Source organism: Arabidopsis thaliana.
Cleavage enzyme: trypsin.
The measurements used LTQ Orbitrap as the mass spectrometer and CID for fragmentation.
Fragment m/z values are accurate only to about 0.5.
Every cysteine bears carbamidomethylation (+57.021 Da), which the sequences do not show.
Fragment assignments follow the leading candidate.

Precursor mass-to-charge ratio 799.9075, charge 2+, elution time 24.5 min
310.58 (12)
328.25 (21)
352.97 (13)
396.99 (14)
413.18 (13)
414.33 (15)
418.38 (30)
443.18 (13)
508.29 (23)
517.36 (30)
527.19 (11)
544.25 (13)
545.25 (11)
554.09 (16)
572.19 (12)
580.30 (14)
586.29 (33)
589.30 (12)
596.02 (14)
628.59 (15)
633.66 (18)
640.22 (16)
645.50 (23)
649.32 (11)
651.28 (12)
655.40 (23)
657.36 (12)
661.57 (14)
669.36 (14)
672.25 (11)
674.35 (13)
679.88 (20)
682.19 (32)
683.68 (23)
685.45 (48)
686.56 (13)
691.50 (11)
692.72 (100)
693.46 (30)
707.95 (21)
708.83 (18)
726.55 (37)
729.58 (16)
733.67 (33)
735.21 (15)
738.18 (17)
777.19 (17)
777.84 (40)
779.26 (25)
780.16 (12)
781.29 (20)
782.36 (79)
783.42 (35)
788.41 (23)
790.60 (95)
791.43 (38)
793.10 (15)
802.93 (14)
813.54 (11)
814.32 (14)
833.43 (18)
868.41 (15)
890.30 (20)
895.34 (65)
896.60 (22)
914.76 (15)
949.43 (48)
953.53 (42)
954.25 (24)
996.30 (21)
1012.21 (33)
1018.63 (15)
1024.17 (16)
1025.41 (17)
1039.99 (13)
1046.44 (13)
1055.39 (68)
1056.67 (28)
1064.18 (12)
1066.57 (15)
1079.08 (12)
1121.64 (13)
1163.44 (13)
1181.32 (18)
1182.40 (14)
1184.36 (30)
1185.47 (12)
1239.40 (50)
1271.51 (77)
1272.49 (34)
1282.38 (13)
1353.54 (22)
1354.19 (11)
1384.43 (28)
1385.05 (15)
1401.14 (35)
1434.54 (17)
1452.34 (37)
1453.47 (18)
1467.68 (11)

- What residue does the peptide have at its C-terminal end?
  Lysine [K].

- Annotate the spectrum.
  517.36 = y5, 895.34 = y8, 1055.39 = y9, 1184.36 = y10, 1271.51 = y11, 1384.43 = y12, 692.72 = y12²⁺, 328.25 = b3, 544.25 = b5, 954.25 = b8, 1181.32 = b10, 1282.38 = b11, 1353.54 = b12, 1163.44 = b10-H2O, 1434.54 = b13-H2O, 790.60 = parent-H2O²⁺, 1182.40 = b10 iso1, 1185.47 = y10 iso1, 1272.49 = y11 iso1

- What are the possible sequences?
  * TLLSECSYQVTAVK (confident)

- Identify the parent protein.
  Two-component response regulator-like APRR1 (APRR1, Q9LKL2), residues 36 to 49 (not unique: other genes encoding it, 1).

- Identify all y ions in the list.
  y5, y8, y9, y10, y11 and y12.

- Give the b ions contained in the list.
  b3, b5, b8, b10, b11 and b12.

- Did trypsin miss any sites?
  Missed cleavages: none.